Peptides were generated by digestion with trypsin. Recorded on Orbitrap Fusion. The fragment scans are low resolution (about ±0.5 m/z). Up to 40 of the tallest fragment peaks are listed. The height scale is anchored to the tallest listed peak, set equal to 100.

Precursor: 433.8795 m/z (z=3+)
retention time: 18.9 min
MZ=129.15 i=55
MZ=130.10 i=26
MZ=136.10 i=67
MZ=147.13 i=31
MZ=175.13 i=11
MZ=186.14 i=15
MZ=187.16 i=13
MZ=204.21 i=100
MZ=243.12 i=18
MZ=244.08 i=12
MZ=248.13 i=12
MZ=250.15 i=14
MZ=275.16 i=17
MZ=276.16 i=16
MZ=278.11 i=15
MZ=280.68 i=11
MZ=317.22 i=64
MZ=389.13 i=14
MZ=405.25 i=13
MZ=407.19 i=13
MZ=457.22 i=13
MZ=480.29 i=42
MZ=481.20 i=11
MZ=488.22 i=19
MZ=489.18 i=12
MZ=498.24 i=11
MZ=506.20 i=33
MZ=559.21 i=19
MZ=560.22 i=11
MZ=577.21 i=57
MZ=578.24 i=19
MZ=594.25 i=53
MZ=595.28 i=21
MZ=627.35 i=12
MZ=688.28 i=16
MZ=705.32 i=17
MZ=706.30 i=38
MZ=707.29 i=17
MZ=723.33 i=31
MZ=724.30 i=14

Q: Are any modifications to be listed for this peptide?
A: Yes (oxidation on M1).

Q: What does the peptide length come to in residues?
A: 11 residues.

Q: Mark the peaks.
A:
- y2, 204.21
- immonium Y, 136.10
- y3, 317.22
- b5 or b10^2+, 577.21
- y1-H2O, 129.15
- y5, 594.25
- y4, 480.29
- b6, 706.30
- b4, 506.20
- y6, 723.33
- y1, 147.13
- y5 iso1, 595.28
- b5-H2O, 559.21
- b4-H2O, 488.22
- y6-H2O, 705.32
- b6 iso1, 707.29
- b6-H2O, 688.28
- y2-H2O, 186.14
- y6 iso1, 724.30
- b3, 405.25
- a2, 248.13
- y4 iso1, 481.20

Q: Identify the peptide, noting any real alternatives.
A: M[Oxidation]KETAENYLGK (prob. 0.99)